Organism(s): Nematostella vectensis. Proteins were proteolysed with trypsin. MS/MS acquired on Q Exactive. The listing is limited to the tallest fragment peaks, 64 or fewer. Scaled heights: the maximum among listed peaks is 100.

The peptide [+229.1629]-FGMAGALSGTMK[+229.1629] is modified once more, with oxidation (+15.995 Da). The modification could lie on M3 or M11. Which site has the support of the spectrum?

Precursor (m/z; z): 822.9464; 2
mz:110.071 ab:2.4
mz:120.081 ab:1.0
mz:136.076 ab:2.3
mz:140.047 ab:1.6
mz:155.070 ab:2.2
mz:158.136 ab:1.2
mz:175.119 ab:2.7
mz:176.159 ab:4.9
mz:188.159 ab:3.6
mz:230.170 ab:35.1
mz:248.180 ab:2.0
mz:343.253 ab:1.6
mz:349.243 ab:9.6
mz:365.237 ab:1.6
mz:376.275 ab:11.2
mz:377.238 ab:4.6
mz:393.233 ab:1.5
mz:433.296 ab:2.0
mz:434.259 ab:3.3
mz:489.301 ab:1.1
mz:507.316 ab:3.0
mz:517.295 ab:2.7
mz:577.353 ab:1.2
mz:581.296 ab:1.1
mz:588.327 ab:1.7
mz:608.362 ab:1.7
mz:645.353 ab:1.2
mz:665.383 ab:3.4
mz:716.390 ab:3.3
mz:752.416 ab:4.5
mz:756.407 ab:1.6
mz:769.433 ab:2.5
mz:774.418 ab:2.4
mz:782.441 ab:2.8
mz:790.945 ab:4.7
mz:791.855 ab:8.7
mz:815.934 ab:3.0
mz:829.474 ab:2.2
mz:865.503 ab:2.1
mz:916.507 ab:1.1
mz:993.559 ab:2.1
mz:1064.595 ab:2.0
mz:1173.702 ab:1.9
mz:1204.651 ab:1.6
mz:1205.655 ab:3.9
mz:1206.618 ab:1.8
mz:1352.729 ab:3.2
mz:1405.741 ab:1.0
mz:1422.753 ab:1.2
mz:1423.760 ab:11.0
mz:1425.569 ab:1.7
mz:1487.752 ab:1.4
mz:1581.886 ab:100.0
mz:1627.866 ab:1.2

site: M3 | peptide: [+229.1629]-FGM[+15.9949]AGALSGTMK[+229.1629]. On the basis of y2 at 507.316, y4 at 665.383 and y5 at 752.416, the site that fits is M3, not M11.

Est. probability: 99%
Assignments: y1 (376.275) | y2 (507.316) | y3 (608.362) | y4 (665.383) | y5 (752.416) | y6 (865.503) | y8 (993.559) | y9 (1064.595) | b1 (377.238) | b2 (434.259) | b3 (581.296) | y2-H2O (489.301) | y11-CH4SO (1204.651) | b3-CH4SO (517.295) | b5-CH4SO (645.353) | b6-CH4SO (716.390) | b7-CH4SO (829.474) | b8-CH4SO (916.507) | a1 (349.243) | precursor-CH4SO^2+ (790.945) | imm. F (120.081) | tag ion (230.170)